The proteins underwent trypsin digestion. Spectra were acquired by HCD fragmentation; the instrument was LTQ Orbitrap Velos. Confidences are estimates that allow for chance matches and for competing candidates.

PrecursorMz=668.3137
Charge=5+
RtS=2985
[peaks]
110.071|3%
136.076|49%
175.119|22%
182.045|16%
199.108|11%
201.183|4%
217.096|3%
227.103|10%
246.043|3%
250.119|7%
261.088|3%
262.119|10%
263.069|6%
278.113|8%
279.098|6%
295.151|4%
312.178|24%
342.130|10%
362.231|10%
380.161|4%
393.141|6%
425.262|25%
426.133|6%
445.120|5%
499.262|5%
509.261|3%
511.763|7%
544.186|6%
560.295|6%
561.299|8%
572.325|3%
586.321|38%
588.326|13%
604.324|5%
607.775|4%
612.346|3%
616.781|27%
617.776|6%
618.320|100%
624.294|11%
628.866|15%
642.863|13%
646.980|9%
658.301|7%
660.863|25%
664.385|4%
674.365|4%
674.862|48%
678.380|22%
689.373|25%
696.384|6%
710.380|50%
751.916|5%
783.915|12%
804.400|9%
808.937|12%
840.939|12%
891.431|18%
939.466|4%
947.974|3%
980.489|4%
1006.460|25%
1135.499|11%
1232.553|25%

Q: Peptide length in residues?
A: Residue count: 25.

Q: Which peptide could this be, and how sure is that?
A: [+304.2054]-GM[+15.9949]DIERVNIAFNYDM[+15.9949]PEDSDTYLHR [99%]

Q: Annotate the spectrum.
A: 175.119: y1 +R, 312.178: y2 +H, 425.262: y3 +L, 588.326: y4 +Y, 689.373: y5 +T, 804.400: y6 +D, 891.431: y7 +S, 1006.460: y8 +D, 1135.499: y9 +E, 1232.553: y10 +P, 616.781: y10++, 362.231: b1 +[+304.2054]-G, 624.294: b3 +M[+15.9949]D, 511.763: b6++ +IER, 561.299: b7++ +V, 618.320: b8++ +N, 674.862: b9++ +I, 710.380: b10++ +A, 783.915: b11++ +F, 840.939: b12++ +N, 295.151: y2-NH3, 607.775: y10-H2O++, 560.295: b3-CH4SO, 199.108: PE-CO internal, 227.103: PE internal, 250.119: NY-CO internal, 262.119: FN internal, 263.069: M[+15.9949]D internal, 278.113: NY internal, 279.098: YD internal, 342.130: PED internal, 393.141: NYD internal, 426.133: YDM[+15.9949] internal, 499.262: ERVN internal, 544.186: PEDSD internal, 110.071: imm(H), 136.076: imm(Y)

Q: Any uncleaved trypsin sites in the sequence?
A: 1, located after R6.

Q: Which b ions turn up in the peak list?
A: b1, b3, b6, b7, b8, b9, b10, b11 and b12.